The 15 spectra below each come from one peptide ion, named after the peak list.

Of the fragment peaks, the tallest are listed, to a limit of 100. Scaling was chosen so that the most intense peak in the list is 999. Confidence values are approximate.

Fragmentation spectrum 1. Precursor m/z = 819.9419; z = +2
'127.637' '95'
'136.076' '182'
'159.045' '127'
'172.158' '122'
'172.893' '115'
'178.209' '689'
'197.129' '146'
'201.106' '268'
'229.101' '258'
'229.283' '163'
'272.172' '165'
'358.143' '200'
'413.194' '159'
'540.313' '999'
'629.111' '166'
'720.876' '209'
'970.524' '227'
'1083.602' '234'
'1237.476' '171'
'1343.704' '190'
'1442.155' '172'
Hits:
1) VVPMEIDTTIPAQPK - probable
PTMs: none; Precursor mass error: -0.4 ppm; Bonds covered: 5 of 14; Precursor neutral mass: 1637.869 Da
Peak labels: int PME 358.143, y5 540.313, y13 2+ 720.876, y9 970.524, y10 1083.602, y12 1343.704

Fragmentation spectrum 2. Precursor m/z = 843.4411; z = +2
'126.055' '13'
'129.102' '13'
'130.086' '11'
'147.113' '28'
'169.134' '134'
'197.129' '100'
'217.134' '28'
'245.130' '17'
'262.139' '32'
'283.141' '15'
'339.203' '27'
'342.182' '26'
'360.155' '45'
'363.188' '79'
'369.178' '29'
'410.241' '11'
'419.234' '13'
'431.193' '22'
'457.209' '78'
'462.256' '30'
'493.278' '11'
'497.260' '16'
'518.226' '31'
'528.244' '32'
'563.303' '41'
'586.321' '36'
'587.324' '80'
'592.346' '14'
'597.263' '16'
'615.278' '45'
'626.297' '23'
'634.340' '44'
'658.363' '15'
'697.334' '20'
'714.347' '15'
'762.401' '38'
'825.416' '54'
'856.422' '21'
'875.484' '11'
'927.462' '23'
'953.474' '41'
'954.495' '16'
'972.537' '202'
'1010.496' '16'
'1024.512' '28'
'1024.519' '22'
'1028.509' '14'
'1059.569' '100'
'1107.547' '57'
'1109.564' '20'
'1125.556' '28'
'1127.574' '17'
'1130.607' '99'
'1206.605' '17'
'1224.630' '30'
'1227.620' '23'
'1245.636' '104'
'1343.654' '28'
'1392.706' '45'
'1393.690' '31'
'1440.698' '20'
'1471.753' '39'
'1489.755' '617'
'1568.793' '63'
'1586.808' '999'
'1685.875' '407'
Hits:
1) VPPFDASPLQATVTDK - secure
PTMs: none; Precursor mass error: +0.3 ppm; Bonds covered: 15 of 15; Protein match: ubiquitinyl hydrolase 1 (LOC113501340, A0A7E5WC24); Location: 650-665; Precursor neutral mass: 1684.868 Da
Peak labels: y1-H2O 129.102, y1-NH3 130.086, y1 147.113, a2 169.134, b2 197.129, int PF-CO 217.134, int PF 245.130, y2 262.139, int PLQ 339.203, int PPF 342.182, int PFD 360.155, y3 363.188, int PLQA 410.241, int PFDA 431.193, int PPFD 457.209, y4 462.256, int PFDAS 518.226, int PPFDA 528.244, y5 563.303, int PPFDAS 615.278, y6 634.340, b7 714.347, y7 762.401, y8 875.484, y9 972.537, y10 1059.569, y11 1130.607, b12 1224.630, y12-H2O 1227.620, y12 1245.636, y13 1392.706, y14-H2O 1471.753, y14 1489.755, y15-H2O 1568.793, y15 1586.808, parent 1685.875

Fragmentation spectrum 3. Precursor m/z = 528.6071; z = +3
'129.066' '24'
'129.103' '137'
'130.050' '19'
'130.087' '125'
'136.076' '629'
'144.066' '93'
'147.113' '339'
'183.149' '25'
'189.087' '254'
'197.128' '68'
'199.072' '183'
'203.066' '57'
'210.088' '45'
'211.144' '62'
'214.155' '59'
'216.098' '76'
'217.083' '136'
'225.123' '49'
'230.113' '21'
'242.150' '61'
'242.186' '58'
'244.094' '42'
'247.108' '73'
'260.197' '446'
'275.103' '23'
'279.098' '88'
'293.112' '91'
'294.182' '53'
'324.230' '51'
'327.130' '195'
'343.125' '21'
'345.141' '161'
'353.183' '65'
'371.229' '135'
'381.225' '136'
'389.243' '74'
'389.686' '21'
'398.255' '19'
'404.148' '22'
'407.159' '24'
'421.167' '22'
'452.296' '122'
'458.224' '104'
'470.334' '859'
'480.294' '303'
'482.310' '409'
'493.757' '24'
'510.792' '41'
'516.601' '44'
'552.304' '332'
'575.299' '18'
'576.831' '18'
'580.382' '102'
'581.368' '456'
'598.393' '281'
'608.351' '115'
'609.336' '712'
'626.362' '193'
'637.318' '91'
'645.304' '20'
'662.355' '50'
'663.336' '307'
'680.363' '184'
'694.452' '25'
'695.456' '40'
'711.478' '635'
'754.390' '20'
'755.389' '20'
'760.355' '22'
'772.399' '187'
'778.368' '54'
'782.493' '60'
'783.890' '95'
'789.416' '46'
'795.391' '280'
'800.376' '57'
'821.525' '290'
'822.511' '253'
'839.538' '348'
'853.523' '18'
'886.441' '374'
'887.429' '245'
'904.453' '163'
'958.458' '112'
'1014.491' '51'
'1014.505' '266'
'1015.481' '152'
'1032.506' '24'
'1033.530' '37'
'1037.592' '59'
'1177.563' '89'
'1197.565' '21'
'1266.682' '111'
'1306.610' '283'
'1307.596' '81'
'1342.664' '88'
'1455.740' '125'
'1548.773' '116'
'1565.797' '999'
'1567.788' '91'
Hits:
1) QLRVEYDQYELK - secure
PTMs: none; Precursor mass error: +0.2 ppm; Bonds covered: 10 of 11; Protein match: Ribosomal L1 domain-containing protein CG13096 (LOC113492171, A0A7E5VAL6); Location: 190-201; Precursor neutral mass: 1582.799 Da
Peak labels: y1-H2O 129.103, y1-NH3 130.087, Imm-Y 136.076, y1 147.113, a2 214.155, int DQ-CO 216.098, b2-NH3 225.123, b2 242.150, y2-H2O 242.186, int DQ 244.094, y2 260.197, int EY-H2O 275.103, int YD 279.098, int EY 293.112, y3-H2O 371.229, b3-NH3 381.225, y3 389.243, y6-NH3 2+ 389.686, b3 398.255, int YDQ 407.159, b4-NH3 480.294, y4 552.304, b5-H2O 608.351, b5-NH3 609.336, b5 626.362, y5-H2O 662.355, y5-NH3 663.336, y5 680.363, b6-NH3 772.399, y6-NH3 778.368, y6 795.391, b7-H2O 886.441, b7-NH3 887.429, b7 904.453, y7 958.458, b8-H2O 1014.505, b8-NH3 1015.481, b8 1032.506, b9-H2O 1177.563, b10-H2O 1306.610, b10-NH3 1307.596, y10 1342.664, y11 1455.740

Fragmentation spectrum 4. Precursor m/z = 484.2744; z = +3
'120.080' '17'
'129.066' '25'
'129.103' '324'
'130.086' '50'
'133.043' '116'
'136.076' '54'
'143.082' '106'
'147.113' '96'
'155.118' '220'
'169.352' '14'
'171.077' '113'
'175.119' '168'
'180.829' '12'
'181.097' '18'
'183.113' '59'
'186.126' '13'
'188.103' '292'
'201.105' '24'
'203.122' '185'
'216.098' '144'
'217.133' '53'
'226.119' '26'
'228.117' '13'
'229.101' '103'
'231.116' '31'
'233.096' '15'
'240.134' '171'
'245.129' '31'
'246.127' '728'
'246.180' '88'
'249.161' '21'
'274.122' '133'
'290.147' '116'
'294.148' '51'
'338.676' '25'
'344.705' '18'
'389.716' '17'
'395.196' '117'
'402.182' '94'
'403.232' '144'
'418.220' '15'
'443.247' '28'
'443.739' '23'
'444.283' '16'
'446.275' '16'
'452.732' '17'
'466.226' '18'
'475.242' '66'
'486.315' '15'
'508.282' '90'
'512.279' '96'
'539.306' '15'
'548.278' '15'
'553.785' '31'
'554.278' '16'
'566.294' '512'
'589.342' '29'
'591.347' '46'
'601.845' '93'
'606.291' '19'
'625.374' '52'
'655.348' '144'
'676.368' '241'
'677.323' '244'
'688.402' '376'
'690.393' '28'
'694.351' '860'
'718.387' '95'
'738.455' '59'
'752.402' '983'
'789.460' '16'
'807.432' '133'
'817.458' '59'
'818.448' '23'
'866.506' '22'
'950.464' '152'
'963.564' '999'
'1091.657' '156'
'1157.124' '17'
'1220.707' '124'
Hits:
1) VMEKPQLLHEVK - secure
PTMs: none; Precursor mass error: -0.0 ppm; Bonds covered: 10 of 11; Precursor neutral mass: 1449.801 Da
Peak labels: y1-H2O 129.103, y1-NH3 130.086, y1 147.113, a2 203.122, b2 231.116, y2 246.180, y4 512.279, int PQLLH 589.342, y10-H2O 2+ 601.845, y5 625.374, y11 2+ 676.368, int PQLLHE 718.387, y6 738.455, y7 866.506, y8 963.564, y9 1091.657, y10 1220.707

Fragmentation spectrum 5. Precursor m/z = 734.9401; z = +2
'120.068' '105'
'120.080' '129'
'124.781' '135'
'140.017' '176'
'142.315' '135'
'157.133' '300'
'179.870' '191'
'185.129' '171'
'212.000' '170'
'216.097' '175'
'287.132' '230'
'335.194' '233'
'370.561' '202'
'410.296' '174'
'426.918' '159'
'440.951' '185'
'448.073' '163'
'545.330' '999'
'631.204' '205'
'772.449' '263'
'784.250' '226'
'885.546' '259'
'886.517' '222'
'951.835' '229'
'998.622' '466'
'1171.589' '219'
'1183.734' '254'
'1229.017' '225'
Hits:
1) AITNALLNLPLTSK - probable
PTMs: none; Precursor mass error: -0.3 ppm; Bonds covered: 6 of 13; Protein match: Uncharacterized protein LOC113499007 (LOC113499007, A0A7E5W3B1); Location: 230-243; Precursor neutral mass: 1467.866 Da
Peak labels: a2 157.133, b2 185.129, int TN 216.097, y3 335.194, y5 545.330, y7 772.449, y8 885.546, y9 998.622

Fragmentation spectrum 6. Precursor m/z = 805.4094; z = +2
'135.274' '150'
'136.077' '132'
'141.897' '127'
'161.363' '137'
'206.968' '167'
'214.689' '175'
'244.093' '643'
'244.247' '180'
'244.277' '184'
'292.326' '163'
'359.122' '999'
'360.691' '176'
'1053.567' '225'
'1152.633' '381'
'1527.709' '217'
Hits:
1) DQDVVTMLDLLGYK - probable
PTMs: none; Precursor mass error: -1.7 ppm; Bonds covered: 4 of 13; Precursor neutral mass: 1608.804 Da
Peak labels: Imm-Y 136.077, b2 244.093, b3 359.122, y9 1053.567, y10 1152.633

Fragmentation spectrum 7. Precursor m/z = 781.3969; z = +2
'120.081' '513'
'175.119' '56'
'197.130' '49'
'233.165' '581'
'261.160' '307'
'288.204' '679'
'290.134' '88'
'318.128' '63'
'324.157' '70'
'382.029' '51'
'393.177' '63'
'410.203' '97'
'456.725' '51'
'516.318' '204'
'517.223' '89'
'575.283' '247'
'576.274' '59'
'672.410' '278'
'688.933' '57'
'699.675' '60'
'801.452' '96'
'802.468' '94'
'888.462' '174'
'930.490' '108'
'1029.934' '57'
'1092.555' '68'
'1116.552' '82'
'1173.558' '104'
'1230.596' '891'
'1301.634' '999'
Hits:
1) FLAGGGEEEGVLDLR - secure
PTMs: none; Precursor mass error: +0.6 ppm; Bonds covered: 9 of 14; Protein match: Uncharacterized protein LOC113494070 (LOC113494070, A0A7E5VI54); Location: 200-214; Precursor neutral mass: 1560.779 Da
Peak labels: Imm-F 120.081, y1 175.119, a2 233.165, b2 261.160, y2 288.204, y4 516.318, y6 672.410, y7 801.452, y8 930.490, y10 1116.552, y12 1230.596, y13 1301.634

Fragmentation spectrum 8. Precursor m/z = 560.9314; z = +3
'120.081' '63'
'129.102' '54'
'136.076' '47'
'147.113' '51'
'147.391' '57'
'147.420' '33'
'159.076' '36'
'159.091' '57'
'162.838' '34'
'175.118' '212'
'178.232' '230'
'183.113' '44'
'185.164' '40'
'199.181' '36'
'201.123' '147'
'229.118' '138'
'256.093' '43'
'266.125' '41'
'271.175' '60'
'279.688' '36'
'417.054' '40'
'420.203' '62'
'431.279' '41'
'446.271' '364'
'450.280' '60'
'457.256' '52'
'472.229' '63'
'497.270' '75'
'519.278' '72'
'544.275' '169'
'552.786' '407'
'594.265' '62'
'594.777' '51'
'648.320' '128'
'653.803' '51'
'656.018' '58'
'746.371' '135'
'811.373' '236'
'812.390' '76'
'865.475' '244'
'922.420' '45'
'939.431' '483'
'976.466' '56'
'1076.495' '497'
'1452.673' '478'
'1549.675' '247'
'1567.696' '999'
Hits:
1) IDFTQHQYEVNMR - secure
PTMs: none; Precursor mass error: -0.1 ppm; Bonds covered: 9 of 12; Precursor neutral mass: 1679.772 Da
Peak labels: Imm-F 120.081, Imm-Y 136.076, y1 175.118, a2 201.123, b2 229.118, int QH 266.125, y3 420.203, y4 519.278, y9-NH3 2+ 594.265, y5 648.320, y6 811.373, y7-NH3 922.420, y7 939.431, y8 1076.495, y11 1452.673, y12-H2O 1549.675, y12 1567.696

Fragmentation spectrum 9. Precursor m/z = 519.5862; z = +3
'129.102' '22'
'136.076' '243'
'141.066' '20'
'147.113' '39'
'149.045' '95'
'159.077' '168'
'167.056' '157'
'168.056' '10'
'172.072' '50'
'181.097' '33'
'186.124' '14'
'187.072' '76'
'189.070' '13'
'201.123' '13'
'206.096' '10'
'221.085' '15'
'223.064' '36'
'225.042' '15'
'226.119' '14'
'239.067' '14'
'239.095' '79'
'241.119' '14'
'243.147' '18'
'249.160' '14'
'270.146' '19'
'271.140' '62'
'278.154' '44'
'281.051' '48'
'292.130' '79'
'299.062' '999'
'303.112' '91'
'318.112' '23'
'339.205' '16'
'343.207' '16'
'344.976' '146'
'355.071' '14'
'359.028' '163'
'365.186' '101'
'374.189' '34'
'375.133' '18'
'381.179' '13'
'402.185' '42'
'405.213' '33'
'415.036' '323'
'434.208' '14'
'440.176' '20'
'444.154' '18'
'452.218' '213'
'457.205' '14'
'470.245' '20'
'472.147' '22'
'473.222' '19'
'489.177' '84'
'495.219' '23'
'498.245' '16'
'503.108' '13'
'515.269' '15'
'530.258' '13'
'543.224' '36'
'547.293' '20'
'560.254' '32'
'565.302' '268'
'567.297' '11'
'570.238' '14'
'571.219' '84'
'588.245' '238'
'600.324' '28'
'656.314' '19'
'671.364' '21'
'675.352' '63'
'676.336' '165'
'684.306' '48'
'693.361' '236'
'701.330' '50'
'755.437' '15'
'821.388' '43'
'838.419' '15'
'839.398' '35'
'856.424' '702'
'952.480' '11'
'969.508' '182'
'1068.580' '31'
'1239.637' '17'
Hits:
1) DAMGNVLYQLSSMK - secure
PTMs: none; Precursor mass error: -0.4 ppm; Bonds covered: 12 of 13; Precursor neutral mass: 1555.737 Da
Peak labels: y1-H2O 129.102, Imm-Y 136.076, y1 147.113, a2 159.077, int GN 172.072, b2 187.072, int MG 189.070, int LS 201.123, int GNV 271.140, y2 278.154, int YQ 292.130, int MGN 303.112, b3 318.112, y3 365.186, b4 375.133, int LYQ 405.213, y4-H2O 434.208, y4 452.218, b5-NH3 472.147, b5 489.177, y5-H2O 547.293, a6 560.254, y5 565.302, b6-H2O 570.238, b6-NH3 571.219, b6 588.245, y6-H2O 675.352, y6-NH3 676.336, b7-NH3 684.306, y6 693.361, b7 701.330, y7-H2O 838.419, y7-NH3 839.398, y7 856.424, y8-NH3 952.480, y8 969.508, y9 1068.580, y11 1239.637

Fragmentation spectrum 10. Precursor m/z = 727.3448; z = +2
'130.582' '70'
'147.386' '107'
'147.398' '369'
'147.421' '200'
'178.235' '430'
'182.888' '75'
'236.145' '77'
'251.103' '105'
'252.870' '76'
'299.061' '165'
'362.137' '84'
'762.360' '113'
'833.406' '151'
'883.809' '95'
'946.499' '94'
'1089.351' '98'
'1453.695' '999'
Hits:
1) DYTQLAHSHPER - probable
PTMs: none; Precursor mass error: +0.3 ppm; Bonds covered: 3 of 11; Precursor neutral mass: 1452.675 Da
Peak labels: a2 251.103, b3-H2O 362.137, y6 762.360, y7 833.406, y8 946.499

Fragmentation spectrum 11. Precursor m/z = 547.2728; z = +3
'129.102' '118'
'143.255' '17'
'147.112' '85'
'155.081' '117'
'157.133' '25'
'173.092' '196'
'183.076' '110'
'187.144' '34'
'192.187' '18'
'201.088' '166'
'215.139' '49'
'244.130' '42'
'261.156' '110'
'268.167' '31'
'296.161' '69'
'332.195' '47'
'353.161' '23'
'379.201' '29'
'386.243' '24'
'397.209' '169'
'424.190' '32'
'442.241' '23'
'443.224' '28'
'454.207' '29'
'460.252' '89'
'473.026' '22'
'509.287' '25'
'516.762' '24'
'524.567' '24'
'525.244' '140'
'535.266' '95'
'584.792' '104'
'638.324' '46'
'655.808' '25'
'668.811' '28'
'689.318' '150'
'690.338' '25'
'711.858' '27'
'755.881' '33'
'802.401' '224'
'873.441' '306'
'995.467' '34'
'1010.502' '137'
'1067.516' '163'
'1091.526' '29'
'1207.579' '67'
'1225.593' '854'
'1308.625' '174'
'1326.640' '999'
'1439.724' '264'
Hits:
1) EALTGTGHAINDQANK - secure
PTMs: none; Precursor mass error: +0.2 ppm; Bonds covered: 14 of 15; Protein match: Ankyrin-1-like isoform X1 (LOC113497879, A0A7E5VYS0); Location: 2048-2063; Precursor neutral mass: 1638.797 Da
Peak labels: y1-H2O 129.102, y1 147.112, a2 173.092, b2-H2O 183.076, int LT-CO 187.144, b2 201.088, int LT 215.139, y2-NH3 244.130, y2 261.156, b3-H2O 296.161, y3 332.195, b4-H2O 397.209, y4-H2O 442.241, y4-NH3 443.224, y4 460.252, y11 2+ 584.792, y6 689.318, b14 2+ 690.338, y14-NH3 2+ 711.858, y15 2+ 755.881, y7 802.401, y8 873.441, y9 1010.502, y10 1067.516, y12-H2O 1207.579, y12 1225.593, b13 1308.625, y13 1326.640, y14 1439.724

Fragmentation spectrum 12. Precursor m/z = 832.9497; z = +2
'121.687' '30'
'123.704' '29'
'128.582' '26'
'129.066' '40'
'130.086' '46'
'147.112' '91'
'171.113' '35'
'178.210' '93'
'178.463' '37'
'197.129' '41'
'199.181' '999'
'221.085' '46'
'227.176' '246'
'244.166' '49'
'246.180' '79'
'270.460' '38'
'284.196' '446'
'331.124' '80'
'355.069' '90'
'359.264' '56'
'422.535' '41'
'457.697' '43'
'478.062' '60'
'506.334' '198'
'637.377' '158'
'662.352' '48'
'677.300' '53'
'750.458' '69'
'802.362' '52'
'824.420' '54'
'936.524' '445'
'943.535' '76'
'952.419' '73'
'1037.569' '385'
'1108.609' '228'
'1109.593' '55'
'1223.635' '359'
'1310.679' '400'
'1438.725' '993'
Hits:
1) IIGASDATGELMFLVK - secure
PTMs: none; Precursor mass error: -0.4 ppm; Bonds covered: 13 of 15; Protein match: Chromobox protein homolog 5-like (LOC113501551, A0A7E5WD08); Location: 136-151; Precursor neutral mass: 1663.885 Da
Peak labels: int GA 129.066, y1-NH3 130.086, y1 147.112, int IG 171.113, a2 199.181, b2 227.176, y2 246.180, b3 284.196, int GASD 331.124, y3 359.264, y4 506.334, y5 637.377, y6 750.458, y8 936.524, y9 1037.569, y10 1108.609, y11 1223.635, y12 1310.679, y14 1438.725

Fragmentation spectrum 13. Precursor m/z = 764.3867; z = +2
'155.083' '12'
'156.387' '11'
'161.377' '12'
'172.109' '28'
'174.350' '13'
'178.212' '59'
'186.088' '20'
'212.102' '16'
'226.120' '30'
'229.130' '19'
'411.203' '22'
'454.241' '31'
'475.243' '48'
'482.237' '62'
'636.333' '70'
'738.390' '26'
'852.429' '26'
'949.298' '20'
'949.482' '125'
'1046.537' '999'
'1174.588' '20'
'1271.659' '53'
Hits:
1) AGGAPGAPPGGPPGGTPGR - probable
PTMs: none; Precursor mass error: -0.1 ppm; Bonds covered: 8 of 18; Protein match: Actin cytoskeleton-regulatory complex protein PAN1-like isoform X1 (LOC113503212, A0A7E5WJI9); Location: 504-522; Precursor neutral mass: 1526.759 Da
Peak labels: int PG 155.083, b3 186.088, int PGG 212.102, int GAP 226.120, b6 411.203, a7 454.241, y11 2+ 475.243, b7 482.237, y15 2+ 636.333, y8 738.390, y10 852.429, y11 949.482, y12 1046.537, y14 1174.588, y15 1271.659

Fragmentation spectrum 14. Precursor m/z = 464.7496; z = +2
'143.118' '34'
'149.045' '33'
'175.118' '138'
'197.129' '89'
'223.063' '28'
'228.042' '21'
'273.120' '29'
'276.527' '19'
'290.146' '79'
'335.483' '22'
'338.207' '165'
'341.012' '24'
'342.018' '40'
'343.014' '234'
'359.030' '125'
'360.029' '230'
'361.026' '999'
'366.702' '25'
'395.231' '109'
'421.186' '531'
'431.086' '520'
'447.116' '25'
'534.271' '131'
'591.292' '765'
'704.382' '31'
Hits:
1) (-17.03)-QLLGIMDR - secure
PTMs: cyclisation to pyroglutamate on the N-terminus; Precursor mass error: -0.2 ppm; Bonds covered: 6 of 7; Precursor neutral mass: 927.485 Da
Peak labels: y1 175.118, a2 197.129, y2-NH3 273.120, y2 290.146, b3 338.207, b4 395.231, y3 421.186, y4 534.271, y5 591.292, y6 704.382

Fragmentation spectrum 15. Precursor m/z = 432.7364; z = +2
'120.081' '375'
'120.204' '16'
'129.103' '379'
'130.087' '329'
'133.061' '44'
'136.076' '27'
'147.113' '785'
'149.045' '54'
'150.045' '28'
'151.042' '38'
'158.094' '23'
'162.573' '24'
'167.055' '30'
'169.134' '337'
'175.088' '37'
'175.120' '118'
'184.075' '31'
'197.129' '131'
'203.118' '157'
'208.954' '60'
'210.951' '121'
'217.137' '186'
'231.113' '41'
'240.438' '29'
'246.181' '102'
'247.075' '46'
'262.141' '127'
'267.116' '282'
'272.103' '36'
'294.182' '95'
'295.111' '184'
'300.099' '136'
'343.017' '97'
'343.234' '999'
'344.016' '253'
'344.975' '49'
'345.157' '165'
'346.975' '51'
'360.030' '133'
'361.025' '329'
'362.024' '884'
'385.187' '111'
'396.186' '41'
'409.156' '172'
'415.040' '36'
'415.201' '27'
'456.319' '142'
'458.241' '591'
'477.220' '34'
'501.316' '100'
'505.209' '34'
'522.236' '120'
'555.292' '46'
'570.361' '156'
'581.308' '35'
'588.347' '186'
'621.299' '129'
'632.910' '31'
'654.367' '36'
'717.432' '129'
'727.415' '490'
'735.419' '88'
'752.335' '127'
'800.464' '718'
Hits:
1) M(+15.99)FNIPVK - secure
PTMs: oxidation on M1; Precursor mass error: +0.9 ppm; Bonds covered: 6 of 6; Protein match: Nicotinate phosphoribosyltransferase (LOC113502186, A0A7E5WG79); Location: 208-214; Precursor neutral mass: 863.458 Da
Peak labels: Imm-F 120.081, y1-H2O 129.103, y1-NH3 130.087, y1 147.113, b2-CH4SO 231.113, y2 246.181, a2 267.116, b2 295.111, y3 343.234, b3-CH4SO 345.157, b3 409.156, y4 456.319, b4-CH4SO 458.241, b4-NH3 505.209, b4 522.236, b5-CH4SO 555.292, y5 570.361, y6 717.432

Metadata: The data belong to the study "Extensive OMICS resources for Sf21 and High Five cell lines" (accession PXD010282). The study's record names Spodoptera frugiperda and Trichoplusia ni. For digestion, trypsin was used. Note that fragments of known charge are reported as if singly charged.